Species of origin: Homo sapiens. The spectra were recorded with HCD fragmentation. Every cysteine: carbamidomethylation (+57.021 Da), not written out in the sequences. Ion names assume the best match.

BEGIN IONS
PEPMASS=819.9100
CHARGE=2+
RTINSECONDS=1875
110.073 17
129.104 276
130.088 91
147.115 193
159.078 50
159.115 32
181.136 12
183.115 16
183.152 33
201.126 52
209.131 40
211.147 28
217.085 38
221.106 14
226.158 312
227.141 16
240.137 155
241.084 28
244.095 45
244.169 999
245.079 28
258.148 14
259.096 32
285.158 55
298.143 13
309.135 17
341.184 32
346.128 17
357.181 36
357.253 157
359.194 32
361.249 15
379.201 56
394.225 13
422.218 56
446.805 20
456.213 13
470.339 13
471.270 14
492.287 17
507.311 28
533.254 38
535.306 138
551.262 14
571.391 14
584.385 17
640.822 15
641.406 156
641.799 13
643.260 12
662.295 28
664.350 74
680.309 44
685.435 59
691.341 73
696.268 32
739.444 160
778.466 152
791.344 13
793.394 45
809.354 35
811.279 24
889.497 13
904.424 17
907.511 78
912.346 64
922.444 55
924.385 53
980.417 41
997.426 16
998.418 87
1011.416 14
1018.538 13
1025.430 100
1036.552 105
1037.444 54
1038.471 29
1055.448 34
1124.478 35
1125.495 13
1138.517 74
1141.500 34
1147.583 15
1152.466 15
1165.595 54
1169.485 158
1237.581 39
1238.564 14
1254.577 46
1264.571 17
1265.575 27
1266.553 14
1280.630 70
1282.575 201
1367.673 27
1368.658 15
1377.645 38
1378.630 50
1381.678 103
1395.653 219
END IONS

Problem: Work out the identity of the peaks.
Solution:
y1 +K	147.115
y2 +P	244.169
y3 +L	357.253
y4 +I	470.339
y5 +N	584.385
y6 +G	641.406
y7 +H	778.466
y8 +E	907.511
y9 +E	1036.552
y10 +E	1165.595
y11 +D	1280.630
y11++	640.822
y12 +T	1381.678
y12++	691.341
b2 +AS	159.078
b3 +V	258.148
b4 +T	359.194
b9	998.418
b10 +G	1055.448
b11 +N	1169.485
b12 +I	1282.575
b13 +L	1395.653
y1-H2O	129.104
y1-NH3	130.088
y2-H2O	226.158
y2-NH3	227.141
y8-H2O	889.497
y9-H2O	1018.538
y10-H2O	1147.583
b3-H2O	240.137
b4-H2O	341.184
b5-H2O	456.213
b9-H2O	980.417
b11-NH3	1152.466
b12-H2O	1264.571
b13-H2O	1377.645
b13-NH3	1378.630
a12	1254.577
int. VT-H2O	183.115
int. LP-CO	183.152
int. VT	201.126
int. LP	211.147
int. TD	217.085
int. EE-H2O	241.084
int. DE	245.079
int. EE	259.096
int. GNI	285.158
int. HGN	309.135
int. TDE	346.128
int. HGNI	422.218
H immonium	110.073

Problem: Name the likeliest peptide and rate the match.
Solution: ASVTDEEEHGNILPK, confident, 99%

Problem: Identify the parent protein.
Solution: WD repeat-containing protein 53 (WDR53, Q7Z5U6), residues 304 to 318.

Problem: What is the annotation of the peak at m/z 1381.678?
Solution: That's y12 at m/z 1381.678, in other words the last 12 residues (TDEEEHGNILPK), charge 1+.